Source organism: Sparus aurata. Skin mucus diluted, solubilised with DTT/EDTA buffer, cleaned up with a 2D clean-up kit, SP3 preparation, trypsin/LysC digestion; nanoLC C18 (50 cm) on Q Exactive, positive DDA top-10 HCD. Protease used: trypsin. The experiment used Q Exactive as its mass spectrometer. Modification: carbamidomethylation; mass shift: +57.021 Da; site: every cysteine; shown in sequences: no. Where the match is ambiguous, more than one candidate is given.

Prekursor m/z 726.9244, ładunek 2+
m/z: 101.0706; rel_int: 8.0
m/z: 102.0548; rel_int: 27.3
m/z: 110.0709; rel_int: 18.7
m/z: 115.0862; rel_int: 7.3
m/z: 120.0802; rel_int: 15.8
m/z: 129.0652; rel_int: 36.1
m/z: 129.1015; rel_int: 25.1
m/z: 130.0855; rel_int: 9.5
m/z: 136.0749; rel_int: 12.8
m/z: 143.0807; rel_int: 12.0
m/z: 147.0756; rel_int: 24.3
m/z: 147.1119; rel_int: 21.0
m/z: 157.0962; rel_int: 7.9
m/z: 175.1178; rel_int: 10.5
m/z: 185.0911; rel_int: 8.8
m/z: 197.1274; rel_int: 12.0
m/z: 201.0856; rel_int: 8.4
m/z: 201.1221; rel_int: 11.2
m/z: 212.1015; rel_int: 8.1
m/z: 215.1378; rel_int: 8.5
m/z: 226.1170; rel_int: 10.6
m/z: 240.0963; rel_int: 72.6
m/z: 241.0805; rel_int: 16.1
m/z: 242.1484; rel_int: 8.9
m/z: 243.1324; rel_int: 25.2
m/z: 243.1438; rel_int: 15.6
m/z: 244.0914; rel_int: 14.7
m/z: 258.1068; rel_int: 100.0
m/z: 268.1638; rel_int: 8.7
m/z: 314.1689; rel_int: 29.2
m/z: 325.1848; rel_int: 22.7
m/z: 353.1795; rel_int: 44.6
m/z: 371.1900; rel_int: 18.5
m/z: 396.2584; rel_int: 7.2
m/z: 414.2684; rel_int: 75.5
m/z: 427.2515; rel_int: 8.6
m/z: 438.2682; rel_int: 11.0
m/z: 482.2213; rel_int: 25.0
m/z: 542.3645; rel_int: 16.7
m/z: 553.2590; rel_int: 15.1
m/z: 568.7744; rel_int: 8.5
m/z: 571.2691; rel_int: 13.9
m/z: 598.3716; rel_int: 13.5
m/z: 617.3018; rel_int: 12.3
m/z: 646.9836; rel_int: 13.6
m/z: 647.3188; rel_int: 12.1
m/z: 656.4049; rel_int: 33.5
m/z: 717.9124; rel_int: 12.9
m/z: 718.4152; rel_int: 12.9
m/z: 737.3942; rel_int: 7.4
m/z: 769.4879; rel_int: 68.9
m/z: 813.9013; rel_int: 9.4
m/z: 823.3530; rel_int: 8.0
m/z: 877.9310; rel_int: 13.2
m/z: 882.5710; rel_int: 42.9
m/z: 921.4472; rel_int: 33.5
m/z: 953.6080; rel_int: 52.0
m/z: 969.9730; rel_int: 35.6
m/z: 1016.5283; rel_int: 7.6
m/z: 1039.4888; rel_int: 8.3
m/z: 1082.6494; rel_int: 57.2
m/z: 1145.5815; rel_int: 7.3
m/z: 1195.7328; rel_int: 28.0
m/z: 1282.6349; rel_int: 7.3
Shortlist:
1. EQIEAILNKPGLK (very high)
PTMs: none | Precursor error: -0.4 ppm | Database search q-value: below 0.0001 | Residues whose order the peaks leave open: E1-Q2, P10-L12
Interpreted peaks: y1 = 147.11; y4 = 414.27; y5 = 542.36; y6 = 656.40; y7 = 769.49; y8 = 882.57; y9 = 953.61; y10 = 1082.65; y11 = 1195.73; y11^2+ = 598.37; b2 = 258.11; b3 = 371.19; b5 = 571.27; y1-H2O = 129.10; y1-NH3 = 130.09; y4-H2O = 396.26; b2-H2O = 240.10; b2-NH3 = 241.08; b3-H2O = 353.18; b4-H2O = 482.22; b5-H2O = 553.26; a1 = 102.05; precursor-H2O^2+ = 717.91; int. EA = 201.09; int. IE-CO = 215.14; int. QI = 242.15; int. IE = 243.13; int. NK = 243.14; int. PGL = 268.16; int. IEA = 314.17; int. IEAI = 427.25; immonium Q = 101.07; precursor-H2O^2+ iso1 = 718.42